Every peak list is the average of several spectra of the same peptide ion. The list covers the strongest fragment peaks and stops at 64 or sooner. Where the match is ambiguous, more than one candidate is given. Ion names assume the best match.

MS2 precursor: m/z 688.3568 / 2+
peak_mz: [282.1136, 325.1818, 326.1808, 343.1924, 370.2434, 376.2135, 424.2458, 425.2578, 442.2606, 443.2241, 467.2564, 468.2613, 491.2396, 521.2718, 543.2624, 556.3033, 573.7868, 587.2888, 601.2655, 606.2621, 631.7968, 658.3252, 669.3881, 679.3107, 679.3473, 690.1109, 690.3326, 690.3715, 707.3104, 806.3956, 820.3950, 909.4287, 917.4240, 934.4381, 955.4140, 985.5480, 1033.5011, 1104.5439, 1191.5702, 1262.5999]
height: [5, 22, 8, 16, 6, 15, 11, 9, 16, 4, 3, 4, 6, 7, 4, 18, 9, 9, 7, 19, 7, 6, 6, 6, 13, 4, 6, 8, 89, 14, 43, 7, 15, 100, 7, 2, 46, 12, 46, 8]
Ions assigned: 934.4381 is y8+, 707.3104 is y6+, 1191.5702 is y11+, 1033.5011 is y9+, 820.3950 is y7+, 325.1818 is b4-H2O+, 606.2621 is y5+, 556.3033 is b6+, 442.2606 is b5+, 343.1924 is b4+, 376.2135 is y3+, 679.3473 is prec-H2O++, 1104.5439 is y10+, 424.2458 is b5-H2O+, 587.2888 is y11-H2O++, 1262.5999 is y12+, 326.1808 is b4-H2O+ 13C, 491.2396 is y4+, 669.3881 is b7+
Suggested sequence: LASAVNITDDTQK (very high, 99%)
Modifications: none; Elemental formula: C57H98N16O23; Intensity explained: 78%; Bonds covered: 10 of 12; Residues the ladder does not order: T11-K13

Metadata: The origin of the sample is Zea mays. Which fragmentation method? CID.